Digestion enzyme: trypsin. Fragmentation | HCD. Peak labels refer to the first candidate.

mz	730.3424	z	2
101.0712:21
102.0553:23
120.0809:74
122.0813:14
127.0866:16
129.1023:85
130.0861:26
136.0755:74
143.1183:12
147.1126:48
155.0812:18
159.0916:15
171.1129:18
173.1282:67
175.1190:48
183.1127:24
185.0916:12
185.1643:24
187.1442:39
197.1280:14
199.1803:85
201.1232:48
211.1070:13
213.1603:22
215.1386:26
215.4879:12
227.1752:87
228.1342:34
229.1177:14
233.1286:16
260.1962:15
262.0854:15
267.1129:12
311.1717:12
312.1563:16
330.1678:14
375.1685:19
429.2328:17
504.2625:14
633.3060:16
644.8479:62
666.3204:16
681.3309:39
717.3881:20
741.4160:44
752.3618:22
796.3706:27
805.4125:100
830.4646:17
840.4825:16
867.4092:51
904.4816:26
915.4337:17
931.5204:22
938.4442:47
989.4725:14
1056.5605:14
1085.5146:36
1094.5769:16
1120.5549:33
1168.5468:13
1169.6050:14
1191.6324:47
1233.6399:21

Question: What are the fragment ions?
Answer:
y(1): 147.1126
y(2): 260.1962
y(4): 504.2625
y(5): 633.3060
y(6): 796.3706
y(7): 867.4092
y(8): 938.4442
y(9): 1085.5146
b(2): 228.1342
b(3): 375.1685
y(1)-H2O: 129.1023
y(1)-NH3: 130.0861
y(10)-CH4SO: 1168.5468
b(2)-NH3: 211.1070
b(3)-CH4SO: 311.1717
imm. E: 102.0553
imm. F: 120.0809
imm. Y: 136.0755

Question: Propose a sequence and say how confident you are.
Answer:
1) LNM(ox)FAAYEDELK [secure]

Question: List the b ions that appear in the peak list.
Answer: b2 and b3.